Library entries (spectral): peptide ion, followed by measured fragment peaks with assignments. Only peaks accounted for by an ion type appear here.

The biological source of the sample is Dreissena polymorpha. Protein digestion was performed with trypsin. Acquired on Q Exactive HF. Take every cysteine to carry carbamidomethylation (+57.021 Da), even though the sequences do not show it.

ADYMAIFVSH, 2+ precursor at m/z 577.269
86.097 196 immonium L/I
104.053 34 immonium M
110.072 124 immonium H
120.081 140 immonium F
136.076 999 immonium Y
156.077 372 y(1)
157.133 38 int. AI-CO
159.077 66 a(2)
175.090 10 int. MA-CO
185.128 54 int. AI
187.071 91 b(2)
203.084 37 int. MA
219.149 17 int. FV-CO
225.099 114 y(2)-H2O
233.164 34 int. IF-CO
243.109 435 y(2)
247.145 15 int. FV
251.103 32 int. DY-CO
261.159 47 int. IF
267.116 107 int. YM-CO
279.096 21 int. DY
295.109 68 int. YM
316.168 38 int. MAI
322.138 17 a(3)
332.198 86 int. AIF
334.178 34 int. FVS
342.176 111 y(3)
350.133 126 b(3)
366.149 52 int. YMA
431.264 12 int. AIFV
471.236 19 y(4)-H2O
481.173 12 b(4)
489.245 126 y(4)
602.322 60 y(5)
673.365 100 y(6)
804.400 38 y(7)
Assignment confidence: 99%